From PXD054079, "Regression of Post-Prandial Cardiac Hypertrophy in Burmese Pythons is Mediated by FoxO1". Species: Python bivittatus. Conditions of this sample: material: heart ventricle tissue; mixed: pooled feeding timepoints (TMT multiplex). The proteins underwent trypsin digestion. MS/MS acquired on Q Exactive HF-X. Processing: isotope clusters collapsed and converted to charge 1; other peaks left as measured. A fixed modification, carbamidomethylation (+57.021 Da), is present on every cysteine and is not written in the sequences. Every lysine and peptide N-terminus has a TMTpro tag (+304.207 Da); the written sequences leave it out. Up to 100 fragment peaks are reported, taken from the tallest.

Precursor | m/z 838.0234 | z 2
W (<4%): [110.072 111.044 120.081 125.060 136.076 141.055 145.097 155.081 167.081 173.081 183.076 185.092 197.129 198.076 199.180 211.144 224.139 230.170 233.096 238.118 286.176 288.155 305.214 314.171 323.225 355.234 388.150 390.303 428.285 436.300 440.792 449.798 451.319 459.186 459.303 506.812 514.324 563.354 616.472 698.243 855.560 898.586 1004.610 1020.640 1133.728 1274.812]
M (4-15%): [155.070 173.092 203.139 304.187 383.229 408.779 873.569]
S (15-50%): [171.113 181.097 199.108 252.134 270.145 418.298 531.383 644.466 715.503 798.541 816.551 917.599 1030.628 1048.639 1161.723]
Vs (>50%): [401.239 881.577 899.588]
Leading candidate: IIIATTMLIPTAL
Estimated confidence: 0.99
Chemical formula: C72[13C]7H140N14[15N]2O20S; Calculated monoisotopic mass: 1674.0326 Da; Precursor mass error: -0.2 ppm; Explained intensity: 80%; Cleavages seen: 11 of 12; Specificity: one end was not made by the enzyme; Order not fixed by the main ion series: A12-L13
Assigned peaks:
* 203.139 = y2 +AL
* 304.187 = y3 +T
* 401.239 = y4 +P
* 514.324 = y5 +I
* 418.298 = b1 +I
* 531.383 = b2 +I
* 644.466 = b3 +I
* 715.503 = b4 +A
* 816.551 = b5 +T
* 917.599 = b6 +T
* 1048.639 = b7 +M
* 1161.723 = b8 +L
* 1274.812 = b9 +I
* 286.176 = y3-H2O
* 383.229 = y4-H2O
* 798.541 = b5-H2O
* 899.588 = b6-H2O
* 1030.628 = b7-H2O
* 390.303 = a1
* 616.472 = a3
* 1020.640 = a7
* 1133.728 = a8
* 145.097 = internal AT-CO
* 155.081 = internal AT-H2O
* 171.113 = internal PT-CO
* 173.092 = internal AT
* 181.097 = internal PT-H2O
* 199.108 = internal PT
* 211.144 = internal IP
* 233.096 = internal TM
* 252.134 = internal PTA-H2O
* 270.145 = internal PTA
* 305.214 = tag ion